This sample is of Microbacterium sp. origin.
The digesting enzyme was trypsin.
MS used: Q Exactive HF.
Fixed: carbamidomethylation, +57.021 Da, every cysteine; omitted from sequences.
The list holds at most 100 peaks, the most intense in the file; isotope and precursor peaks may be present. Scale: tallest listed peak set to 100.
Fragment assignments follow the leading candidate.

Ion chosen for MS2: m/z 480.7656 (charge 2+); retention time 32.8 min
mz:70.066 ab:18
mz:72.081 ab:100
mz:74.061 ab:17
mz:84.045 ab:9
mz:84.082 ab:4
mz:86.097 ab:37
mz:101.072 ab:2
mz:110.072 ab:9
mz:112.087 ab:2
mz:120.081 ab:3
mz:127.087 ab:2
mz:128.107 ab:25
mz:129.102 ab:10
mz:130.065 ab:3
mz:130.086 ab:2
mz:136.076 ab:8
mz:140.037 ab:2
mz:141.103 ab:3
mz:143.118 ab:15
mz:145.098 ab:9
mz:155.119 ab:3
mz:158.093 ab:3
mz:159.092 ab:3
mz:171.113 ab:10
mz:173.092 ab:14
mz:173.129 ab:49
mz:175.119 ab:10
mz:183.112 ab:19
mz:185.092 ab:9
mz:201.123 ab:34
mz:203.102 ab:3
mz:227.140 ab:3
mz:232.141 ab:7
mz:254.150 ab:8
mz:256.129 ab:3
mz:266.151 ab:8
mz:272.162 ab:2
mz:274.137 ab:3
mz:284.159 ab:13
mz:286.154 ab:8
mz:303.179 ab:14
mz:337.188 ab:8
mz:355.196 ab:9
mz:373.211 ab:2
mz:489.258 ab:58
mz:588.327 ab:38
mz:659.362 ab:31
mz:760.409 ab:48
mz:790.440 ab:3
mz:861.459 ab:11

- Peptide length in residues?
  The peptide is 9 residues long.

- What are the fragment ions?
  175.119 is y1 +R, 232.141 is y2 +G, 303.179 is y3 +A, 489.258 is y4 +W, 588.327 is y5 +V, 659.362 is y6 +A, 760.409 is y7 +T, 861.459 is y8 +T, 201.123 is b2 +VT, 373.211 is b4 +TA, 158.093 is y1-NH3, 286.154 is y3-NH3, 183.112 is b2-H2O, 284.159 is b3-H2O, 355.196 is b4-H2O, 173.129 is a2, 143.118 is internal AV-CO, 145.098 is internal TA-CO, 171.113 is internal AV, 173.092 is internal TA, 185.092 is internal TT-H2O, 203.102 is internal TT, 254.150 is internal TAV-H2O, 272.162 is internal TAV, 72.081 is immonium V, 74.061 is immonium T, 112.087 is immonium R-NH3, 159.092 is immonium W

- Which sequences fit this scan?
  VTTAVWAGR
Posterior probability: 99%

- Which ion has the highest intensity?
  At m/z 72.081 the ion is immonium V, which denotes the immonium ion of valine.

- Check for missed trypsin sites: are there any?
  Zero missed sites.